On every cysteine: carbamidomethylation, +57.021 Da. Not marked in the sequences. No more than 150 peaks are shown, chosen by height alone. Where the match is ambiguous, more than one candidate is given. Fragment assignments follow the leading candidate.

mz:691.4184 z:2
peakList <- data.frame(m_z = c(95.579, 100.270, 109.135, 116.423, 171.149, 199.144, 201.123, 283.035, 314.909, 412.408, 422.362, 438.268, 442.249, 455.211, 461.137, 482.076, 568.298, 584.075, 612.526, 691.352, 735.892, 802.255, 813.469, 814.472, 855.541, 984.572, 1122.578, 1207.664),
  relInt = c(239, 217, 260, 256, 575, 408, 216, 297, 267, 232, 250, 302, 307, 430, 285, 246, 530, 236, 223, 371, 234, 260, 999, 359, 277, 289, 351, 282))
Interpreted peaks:
813.469 → y7+
199.144 → b2+ +VV
438.268 → b5-H2O+
171.149 → a2+
455.211 → internal PVEE
568.298 → internal PVEEL
814.472 → y7+ isotope
Ranking:
* VVSIGIPVEELVK (0.60)
* something unlisted (0.40)
Neutral mass: 1380.822 Da

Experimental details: Source species: Sparus aurata. Recorded for this sample: material: liver; trial: net handling; time: 45 days. Protease used: trypsin. Data were collected on Q Exactive.